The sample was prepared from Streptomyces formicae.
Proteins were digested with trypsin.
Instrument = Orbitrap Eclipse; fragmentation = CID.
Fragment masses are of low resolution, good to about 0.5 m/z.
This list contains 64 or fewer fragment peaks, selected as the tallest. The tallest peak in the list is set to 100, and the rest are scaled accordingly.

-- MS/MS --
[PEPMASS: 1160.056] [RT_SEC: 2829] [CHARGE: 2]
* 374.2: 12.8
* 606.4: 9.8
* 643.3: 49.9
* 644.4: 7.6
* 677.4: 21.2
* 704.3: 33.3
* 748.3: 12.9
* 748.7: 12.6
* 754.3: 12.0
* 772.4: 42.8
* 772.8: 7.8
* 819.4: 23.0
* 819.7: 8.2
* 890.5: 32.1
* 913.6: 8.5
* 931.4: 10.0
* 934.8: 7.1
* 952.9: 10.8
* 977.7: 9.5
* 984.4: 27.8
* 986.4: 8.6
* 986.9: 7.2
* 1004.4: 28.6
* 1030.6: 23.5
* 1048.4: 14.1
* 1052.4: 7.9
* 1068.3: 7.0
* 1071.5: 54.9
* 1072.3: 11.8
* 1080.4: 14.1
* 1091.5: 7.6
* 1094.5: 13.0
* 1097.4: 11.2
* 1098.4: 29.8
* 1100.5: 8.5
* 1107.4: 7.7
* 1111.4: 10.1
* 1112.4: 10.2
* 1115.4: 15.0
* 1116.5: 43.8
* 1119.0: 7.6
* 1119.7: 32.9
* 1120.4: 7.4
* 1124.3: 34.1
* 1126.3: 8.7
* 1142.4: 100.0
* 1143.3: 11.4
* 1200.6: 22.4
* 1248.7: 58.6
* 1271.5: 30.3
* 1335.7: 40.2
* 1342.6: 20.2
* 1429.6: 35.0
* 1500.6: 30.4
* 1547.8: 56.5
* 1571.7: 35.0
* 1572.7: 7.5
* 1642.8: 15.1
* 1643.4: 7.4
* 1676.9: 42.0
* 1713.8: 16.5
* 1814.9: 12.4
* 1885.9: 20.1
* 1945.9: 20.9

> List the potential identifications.
[TMTpro]-EATAAAASAAESPDEPGDQAR
Chance of being right: 99%

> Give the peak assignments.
{"y3": 374.2, "b3": 606.4, "y6": 643.3, "y6 M+1": 644.4, "b4": 677.4, "b5": 748.3, "y7-H2O": 754.3, "y7": 772.4, "b6": 819.4, "b7": 890.5, "b8": 977.7, "y9": 984.4, "b9-H2O": 1030.6, "b9": 1048.4, "y10": 1071.5, "a10": 1091.5, "b10": 1119.7, "y11": 1200.6, "b11": 1248.7, "y12": 1271.5, "b12": 1335.7, "y13": 1342.6, "y14": 1429.6, "y15": 1500.6, "b14": 1547.8, "y16": 1571.7, "y16 M+1": 1572.7, "y17": 1642.8, "b15": 1676.9, "y18": 1713.8, "y19": 1814.9, "y20": 1885.9, "b18": 1945.9}

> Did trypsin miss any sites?
Missed cleavages: none.